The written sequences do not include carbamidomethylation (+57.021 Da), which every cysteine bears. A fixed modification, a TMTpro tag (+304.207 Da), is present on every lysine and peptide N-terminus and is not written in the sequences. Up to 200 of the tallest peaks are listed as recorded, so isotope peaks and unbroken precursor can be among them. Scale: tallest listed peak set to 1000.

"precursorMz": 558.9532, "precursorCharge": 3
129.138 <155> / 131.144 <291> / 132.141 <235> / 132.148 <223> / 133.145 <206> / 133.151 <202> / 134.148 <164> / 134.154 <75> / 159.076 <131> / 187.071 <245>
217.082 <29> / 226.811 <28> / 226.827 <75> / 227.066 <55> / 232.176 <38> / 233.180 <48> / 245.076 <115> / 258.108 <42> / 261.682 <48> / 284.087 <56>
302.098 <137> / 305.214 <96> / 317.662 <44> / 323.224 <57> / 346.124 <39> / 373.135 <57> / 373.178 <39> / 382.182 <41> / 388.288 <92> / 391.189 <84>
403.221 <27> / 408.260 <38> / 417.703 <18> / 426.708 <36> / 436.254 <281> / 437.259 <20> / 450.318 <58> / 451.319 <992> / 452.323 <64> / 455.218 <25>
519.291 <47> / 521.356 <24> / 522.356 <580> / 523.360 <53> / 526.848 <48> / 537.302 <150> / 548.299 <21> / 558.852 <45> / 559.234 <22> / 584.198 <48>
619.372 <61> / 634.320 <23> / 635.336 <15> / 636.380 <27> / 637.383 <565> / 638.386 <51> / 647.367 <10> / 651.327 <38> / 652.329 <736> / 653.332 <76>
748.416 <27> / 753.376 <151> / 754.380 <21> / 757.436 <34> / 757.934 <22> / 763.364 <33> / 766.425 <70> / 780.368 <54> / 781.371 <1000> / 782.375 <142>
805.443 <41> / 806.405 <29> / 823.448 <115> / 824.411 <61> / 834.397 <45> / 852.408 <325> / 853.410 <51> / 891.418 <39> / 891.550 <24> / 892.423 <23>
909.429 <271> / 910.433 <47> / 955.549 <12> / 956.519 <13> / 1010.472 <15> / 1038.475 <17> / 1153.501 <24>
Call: MTDEAGEDAK
Conf.: 99%
Other contenders: none in contention
Modifications: only the fixed ones
Chemical formula: C57[13C]14H117N13[15N]4O26S
Mass error: -3.0 ppm
Backbone bonds with an ion: 9 of 9
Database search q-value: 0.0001
Measured neutral mass: 1673.838 Da
Residues whose order the peaks leave open: none
Peak annotations: 451.319: y1 | 522.356: y2 | 261.682: y2^2 | 637.383: y3 | 766.425: y4 | 823.448: y5 | 436.254: b1 | 537.302: b2 | 652.329: b3 | 781.371: b4 | 852.408: b5 | 909.429: b6 | 1038.475: b7 | 1153.501: b8 | 619.372: y3-H2O | 748.416: y4-H2O | 805.443: y5-H2O | 403.221: y5-H2O^2 | 519.291: b2-H2O | 634.320: b3-H2O | 763.364: b4-H2O | 834.397: b5-H2O | 891.418: b6-H2O | 408.260: a1 | 753.376: a4 | 824.411: a5 | 1010.472: a7 | 159.076: int GE-CO | 187.071: int GE | 217.082: int TD | 227.066: int DE-H2O | 245.076: int DE | 258.108: int EAG | 284.087: int GED-H2O | 302.098: int GED | 346.124: int TDE | 373.135: int DEAG | 305.214: intact tag | 129.138: reporter | 131.144: reporter | 132.141: reporter | 132.148: reporter | 133.145: reporter | 133.151: reporter | 134.148: reporter | 134.154: reporter | 437.259: b1 iso1 | 452.323: y1 iso1 | 523.360: y2 iso1 | 638.386: y3 iso1 | 653.332: b3 iso1 | 754.380: a4 iso1 | 782.375: b4 iso1 | 853.410: b5 iso1 | 892.423: b6-H2O iso1 | 910.433: b6 iso1

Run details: enzyme=trypsin. Measured on Orbitrap Fusion Lumos.